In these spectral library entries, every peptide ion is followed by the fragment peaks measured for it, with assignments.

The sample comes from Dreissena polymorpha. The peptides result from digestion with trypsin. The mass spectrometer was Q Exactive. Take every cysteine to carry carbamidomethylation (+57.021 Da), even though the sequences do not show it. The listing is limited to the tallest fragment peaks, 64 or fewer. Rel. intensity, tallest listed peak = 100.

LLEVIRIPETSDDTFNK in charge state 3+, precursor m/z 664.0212
```text
142.1229;5.2
147.1130;18.1 y1
159.0916;32.5
173.1284;6.7
175.1193;16.2
183.1133;5.1
187.1440;7.7
199.1807;100.0 a2
201.1239;8.5
215.1393;15.1
226.1181;9.4
227.1756;40.9 b2
235.1442;16.8
243.1328;9.9
244.1311;7.4 y2-NH3
251.1244;6.9
260.1961;7.2
261.1559;18.9 y2
263.1389;9.0
356.2176;8.0 b3
357.1548;9.8
373.2793;6.8
397.2083;5.1
408.2259;6.5 y3
444.3192;8.0
498.3051;7.1 EVIR internal
509.2734;9.1 y4
611.3916;7.3
614.4238;11.9
621.3156;8.6
696.3585;13.6
721.3287;6.6 y6-H2O
734.3964;11.5
743.3895;9.8
743.9066;11.4
768.3929;8.3 y13++
795.4169;8.7
800.4650;7.9
817.9294;8.1 y14++
821.4275;33.2
824.4120;10.8
826.3679;5.1 y7
858.4979;9.3
871.5015;14.7
873.9423;5.5 y15-NH3++
882.4454;21.3 y15++
938.9854;6.5 y16++
942.4974;5.6
949.4425;6.8
952.4691;21.2
972.5369;19.9
1048.5096;7.1
1083.5710;8.7
1084.5597;6.4
1101.5786;41.1
1114.5405;17.7
1126.5665;5.3
1138.5549;5.9
1140.5864;8.3
1153.5095;7.3 y10
1214.6682;10.7
1215.6116;8.3
1255.6223;13.0
1356.6709;6.6
```
Confidence: 99%

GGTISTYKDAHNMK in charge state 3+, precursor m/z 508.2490
```text
110.0716;19.7 Imm-H
113.0708;5.5
115.0504;11.6 b2
129.1022;100.0 y1-H2O
130.0863;24.5 y1-NH3
136.0756;74.3 Imm-Y
143.0818;5.8
147.1122;30.0 y1
159.0767;11.1 GT internal
161.0920;14.6 ST-CO internal
169.1334;31.2
170.0921;37.6
171.0761;4.9 ST-H2O internal
173.1275;4.7
175.1187;6.0
187.1441;54.7 TI-CO internal
188.1016;5.0 a3
189.0869;12.6 ST internal
198.0870;18.1 b3-H2O
213.1805;19.6
215.1382;10.0 TI internal
216.0979;30.1 b3
226.1544;22.4
237.1233;13.9
252.1090;6.3 HN internal
266.1491;4.7
278.1518;18.0 y2
283.1762;72.8
292.1657;14.6 YK internal
300.6482;12.5 y5++
311.1698;12.1 b4-H2O
323.1454;11.1 AHN internal
392.1938;26.9 y3
407.1985;20.8
422.2098;16.6 y7++
438.1734;12.4 DAHN internal
459.2094;22.9
464.2283;4.8
483.2377;13.0
493.2404;4.8
503.7413;17.4 y8++
514.7642;6.9
528.7601;17.7
529.2551;25.0 y4
554.2635;17.9 y9++
580.2623;4.7
588.7764;15.4 y10-H2O++
595.2668;5.1
597.7847;72.0 y10++
598.7957;5.4
600.2894;23.4 y5
654.3177;19.3 y11++
662.3331;12.1
699.4204;9.6
715.3168;52.7 y6
775.3735;5.5
791.3703;14.0
803.3703;5.6
804.3626;4.6
843.4103;30.8 y7
888.4238;40.3
1006.4766;19.7 y8
1048.4414;6.5
1194.5610;6.2 y10
```
Confidence: 99%

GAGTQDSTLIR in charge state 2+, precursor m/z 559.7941
```text
84.0449;15.6 Imm-Q-NH3
84.0813;23.5
86.0969;21.8 Imm-L/I
101.0714;48.3 a2
110.0715;12.6
113.0710;10.6
119.0818;3.4
120.0806;3.4
129.0660;37.5 b2
129.0755;4.3
129.1023;29.6
130.0856;4.3
131.0815;24.5 GT-CO internal
136.0757;3.9
141.0654;27.0 GT-H2O internal
147.1132;5.5
153.7225;3.0
158.0925;14.2 a3
159.0762;18.6 GT internal
173.1266;3.2
175.1188;56.6 y1
185.0903;3.4
186.0882;17.0 b3
195.0757;3.2
212.1026;9.2 TQ-H2O internal
213.1718;18.2
230.1140;10.6 TQ internal
241.1291;13.7
242.1130;5.7
244.0919;3.8 QD internal
259.1396;3.6 a4
269.1252;20.3 b4-H2O
271.1758;4.5 y2-NH3
287.1338;14.9 b4
288.2024;22.8 y2
380.1561;4.7
401.2868;18.3 y3
407.7244;22.5 y7-H2O++
428.2102;3.9
450.2369;3.3
478.2426;16.5
486.7620;25.2 y9-H2O++
502.3349;20.3 y4
533.2683;4.4
542.2797;5.1
542.7698;3.5
589.3655;66.9 y5
686.3829;4.9 y6-H2O
704.3942;100.0 y6
814.4398;5.5 y7-H2O
815.4263;30.1 y7-NH3
832.4545;69.3 y7
933.4900;4.5 y8
972.5035;9.8 y9-H2O
990.5223;21.9 y9
991.5067;10.0
```
Confidence: 99%

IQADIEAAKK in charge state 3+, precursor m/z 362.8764
```text
84.0449;12.7 Imm-E-H2O
84.0813;25.9 Imm-K-NH3
86.0969;100.0 Imm-L/I
101.0713;5.1 Imm-Q
102.0553;9.9 Imm-E
110.0717;2.8
112.0872;1.7
129.0672;1.5
129.1022;48.9 y1-H2O
130.0863;11.1 y1-NH3
131.1180;6.8
136.0756;2.9
141.0658;2.7
147.1127;16.2 y1
149.0238;5.0
155.0811;3.6
159.0772;1.3
159.0918;3.5
168.0768;1.8
170.0601;1.7
172.1084;1.8
175.1189;3.3
183.0767;2.0
183.1130;4.1
200.1392;6.9 AK internal
201.1235;8.0 DI-CO internal
209.1444;1.1 y4++
214.4796;2.6
225.1225;3.3 b2-NH3
229.1179;1.9 DI internal
242.1498;8.3 b2
250.1717;7.0
251.0465;2.5
260.6356;2.3
275.2085;5.3 y2
286.6630;3.7
297.1198;2.9
298.1027;2.0
299.1722;2.4
303.1803;2.5
306.7124;8.0
315.1316;1.9 QAD internal
317.2193;2.7
346.2439;3.1 y3
374.6902;3.0
383.1928;3.6
400.2166;1.9 EAAK internal
414.2481;4.3
417.2820;8.8 y4
427.2661;2.9
428.2628;3.4
429.1988;1.8 ADIE internal
478.2649;2.0 y9-H2O++
478.7584;2.5 y9-NH3++
499.3379;2.4
527.3330;3.3
528.3152;4.4 y5-H2O
539.2507;1.8
546.3260;8.3 y5
558.3608;1.8
610.2841;1.1
632.3790;1.9
659.4102;2.6 y6
774.4372;1.9 y7
```
Confidence: 99%